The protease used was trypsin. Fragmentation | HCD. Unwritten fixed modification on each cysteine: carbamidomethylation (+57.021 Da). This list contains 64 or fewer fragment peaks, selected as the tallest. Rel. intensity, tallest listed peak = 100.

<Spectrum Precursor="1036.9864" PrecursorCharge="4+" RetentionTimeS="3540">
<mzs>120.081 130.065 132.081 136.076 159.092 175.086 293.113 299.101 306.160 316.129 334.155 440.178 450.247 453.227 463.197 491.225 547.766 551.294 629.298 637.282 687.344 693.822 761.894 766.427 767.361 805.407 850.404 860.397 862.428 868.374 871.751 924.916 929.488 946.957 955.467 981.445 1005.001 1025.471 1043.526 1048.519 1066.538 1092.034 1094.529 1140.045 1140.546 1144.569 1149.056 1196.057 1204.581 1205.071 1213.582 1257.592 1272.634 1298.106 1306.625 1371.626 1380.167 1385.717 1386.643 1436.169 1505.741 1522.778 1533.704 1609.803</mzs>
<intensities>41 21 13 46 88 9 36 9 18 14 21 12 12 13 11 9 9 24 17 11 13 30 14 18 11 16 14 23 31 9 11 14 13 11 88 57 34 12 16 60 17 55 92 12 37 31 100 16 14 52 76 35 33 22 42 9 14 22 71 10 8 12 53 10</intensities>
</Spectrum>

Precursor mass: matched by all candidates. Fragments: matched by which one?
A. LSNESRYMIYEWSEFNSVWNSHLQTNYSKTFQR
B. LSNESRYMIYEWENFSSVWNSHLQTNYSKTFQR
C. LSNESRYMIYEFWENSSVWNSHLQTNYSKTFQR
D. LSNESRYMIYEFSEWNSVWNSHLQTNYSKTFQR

Answer: C
Matched b and y ions per candidate: 28 for A, 29 for B, 34 for C and 31 for D.

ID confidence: 0.99
Marked peaks: immonium F at 120.081 | immonium Y at 136.076 | immonium W at 159.092 | internal YE at 293.113 | internal FW-CO at 306.160 | internal WE at 316.129 | internal FW at 334.155 | internal YEF at 440.178 | y3 at 450.247 | internal EFW at 463.197 | b8²⁺ at 491.225 | b9²⁺ at 547.766 | y4 at 551.294 | b10²⁺ at 629.298 | b6 at 687.344 | b11²⁺ at 693.822 | y12²⁺ at 761.894 | y6 at 766.427 | b12²⁺ at 767.361 | y13²⁺ at 805.407 | b7 at 850.404 | b13²⁺ at 860.397 | y14²⁺ at 862.428 | b14²⁺ at 924.916 | y7 at 929.488 | y15-NH3²⁺ at 946.957 | y15²⁺ at 955.467 | b8 at 981.445 | y16²⁺ at 1005.001 | y8 at 1043.526 | y17²⁺ at 1048.519 | a9 at 1066.538 | y18²⁺ at 1092.034 | b9 at 1094.529 | y19-H2O²⁺ at 1140.045 | y19-NH3²⁺ at 1140.546 | y9 at 1144.569 | y19²⁺ at 1149.056 | y20-H2O²⁺ at 1204.581 | y20-NH3²⁺ at 1205.071 | y20²⁺ at 1213.582 | b10 at 1257.592 | y10 at 1272.634 | y21-NH3²⁺ at 1298.106 | y21²⁺ at 1306.625 | y11 at 1385.717 | b11 at 1386.643 | y23-NH3²⁺ at 1436.169 | y12-NH3 at 1505.741 | y12 at 1522.778 | b12 at 1533.704 | y13 at 1609.803